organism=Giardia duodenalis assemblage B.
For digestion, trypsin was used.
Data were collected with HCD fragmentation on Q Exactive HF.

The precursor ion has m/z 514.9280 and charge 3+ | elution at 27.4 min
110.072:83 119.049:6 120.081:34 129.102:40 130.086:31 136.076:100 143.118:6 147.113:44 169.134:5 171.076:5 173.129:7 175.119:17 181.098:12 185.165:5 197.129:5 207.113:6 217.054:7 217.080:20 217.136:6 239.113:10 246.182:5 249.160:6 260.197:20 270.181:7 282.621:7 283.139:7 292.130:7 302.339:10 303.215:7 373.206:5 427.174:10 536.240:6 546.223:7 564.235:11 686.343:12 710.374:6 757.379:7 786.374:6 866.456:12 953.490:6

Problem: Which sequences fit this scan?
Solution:
  HTMGHLNDTYILK	secure

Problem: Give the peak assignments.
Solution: 147.113: y1, 260.197: y2, 866.456: y7, 239.113: b2, 427.174: b4, 564.235: b5, 282.621: b5++, 129.102: y1-H2O, 130.086: y1-NH3, 546.223: b5-H2O, 536.240: a5, 217.080: internal DT, 110.072: Imm-H, 136.076: Imm-Y

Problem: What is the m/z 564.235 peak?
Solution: The peak at m/z 564.235 comes from b5, that is, the first 5 residues (HTMGH), charge 1+.

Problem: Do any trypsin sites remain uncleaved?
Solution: No.